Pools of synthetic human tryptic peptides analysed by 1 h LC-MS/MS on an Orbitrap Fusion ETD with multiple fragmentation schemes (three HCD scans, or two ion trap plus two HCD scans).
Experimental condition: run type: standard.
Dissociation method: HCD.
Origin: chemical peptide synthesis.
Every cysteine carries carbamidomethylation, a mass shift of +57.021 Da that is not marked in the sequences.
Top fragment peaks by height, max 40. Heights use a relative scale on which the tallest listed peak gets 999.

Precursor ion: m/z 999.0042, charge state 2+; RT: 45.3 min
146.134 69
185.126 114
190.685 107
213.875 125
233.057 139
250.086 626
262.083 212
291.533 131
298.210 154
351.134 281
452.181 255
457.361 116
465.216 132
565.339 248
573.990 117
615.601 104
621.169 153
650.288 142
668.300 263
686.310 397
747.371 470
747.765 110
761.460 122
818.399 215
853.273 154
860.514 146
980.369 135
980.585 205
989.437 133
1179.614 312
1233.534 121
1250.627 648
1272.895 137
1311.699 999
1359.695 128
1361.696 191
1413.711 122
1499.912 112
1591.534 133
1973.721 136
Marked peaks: 250.086: y2 +CA, 351.134: y3 +T, 452.181: y4 +T, 747.371: y7 +PVV, 818.399: y8 +A, 1311.699: y13, 686.310: b9, 1179.614: b14, 1250.627: b15 +A, 668.300: b9-18, 565.339: PPVSLA internal
Candidates, best first:
  GGAPSASSAPPVSLAPVVTTCA [90%]
Modified residues: only the fixed ones
Calculated mass: 1995.9935 Da
Error: +0.2 ppm
Matched intensity: 55%
Backbone bonds with an ion: 6 of 21
Measured neutral mass: 1995.994 Da
Stretches of unproven order: G1-A9, P10-L14, P16-V18, C21-A22